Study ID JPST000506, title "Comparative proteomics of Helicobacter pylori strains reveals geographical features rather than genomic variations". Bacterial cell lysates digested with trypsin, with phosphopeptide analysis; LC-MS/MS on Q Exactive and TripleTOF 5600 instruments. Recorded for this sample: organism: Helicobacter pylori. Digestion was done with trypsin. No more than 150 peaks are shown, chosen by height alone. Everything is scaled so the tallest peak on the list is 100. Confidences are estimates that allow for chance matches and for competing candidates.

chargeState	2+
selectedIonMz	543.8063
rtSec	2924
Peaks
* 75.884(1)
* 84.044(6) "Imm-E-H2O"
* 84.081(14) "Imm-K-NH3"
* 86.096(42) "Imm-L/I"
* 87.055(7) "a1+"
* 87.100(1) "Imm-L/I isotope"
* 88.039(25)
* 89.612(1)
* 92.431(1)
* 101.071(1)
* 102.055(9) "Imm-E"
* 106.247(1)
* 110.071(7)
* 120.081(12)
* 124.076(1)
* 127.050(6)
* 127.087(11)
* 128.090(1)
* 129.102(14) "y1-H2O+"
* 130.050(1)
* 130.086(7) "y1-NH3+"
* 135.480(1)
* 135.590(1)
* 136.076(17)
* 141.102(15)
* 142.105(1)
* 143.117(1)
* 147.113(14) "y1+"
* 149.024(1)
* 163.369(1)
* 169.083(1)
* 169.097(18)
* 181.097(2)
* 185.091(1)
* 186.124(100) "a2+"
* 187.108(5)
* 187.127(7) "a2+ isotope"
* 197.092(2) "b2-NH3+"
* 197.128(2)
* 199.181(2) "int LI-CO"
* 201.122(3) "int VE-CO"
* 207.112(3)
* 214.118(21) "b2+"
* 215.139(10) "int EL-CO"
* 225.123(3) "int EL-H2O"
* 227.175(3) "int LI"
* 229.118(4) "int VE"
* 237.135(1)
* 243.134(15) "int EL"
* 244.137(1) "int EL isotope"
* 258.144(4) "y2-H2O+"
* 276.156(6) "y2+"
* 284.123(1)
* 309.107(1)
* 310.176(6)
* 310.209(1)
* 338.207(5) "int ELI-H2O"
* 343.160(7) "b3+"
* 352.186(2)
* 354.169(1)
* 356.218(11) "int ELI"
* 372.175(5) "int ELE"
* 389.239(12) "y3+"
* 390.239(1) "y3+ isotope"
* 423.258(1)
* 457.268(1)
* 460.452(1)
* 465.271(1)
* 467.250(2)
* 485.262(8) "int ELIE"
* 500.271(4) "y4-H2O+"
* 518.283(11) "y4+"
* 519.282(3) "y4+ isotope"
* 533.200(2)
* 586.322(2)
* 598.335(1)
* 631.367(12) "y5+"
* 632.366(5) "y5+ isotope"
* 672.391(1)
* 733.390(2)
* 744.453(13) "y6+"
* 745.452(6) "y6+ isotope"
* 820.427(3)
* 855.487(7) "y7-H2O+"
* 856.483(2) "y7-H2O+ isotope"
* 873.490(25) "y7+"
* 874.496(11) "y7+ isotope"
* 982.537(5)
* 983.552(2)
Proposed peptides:
1) NVELIELEK, probability 0.99
Calculated mass: 1085.5968 Da
Intensity explained: 72%
Backbone bonds with an ion: 7 of 8
Precursor neutral mass: 1085.598 Da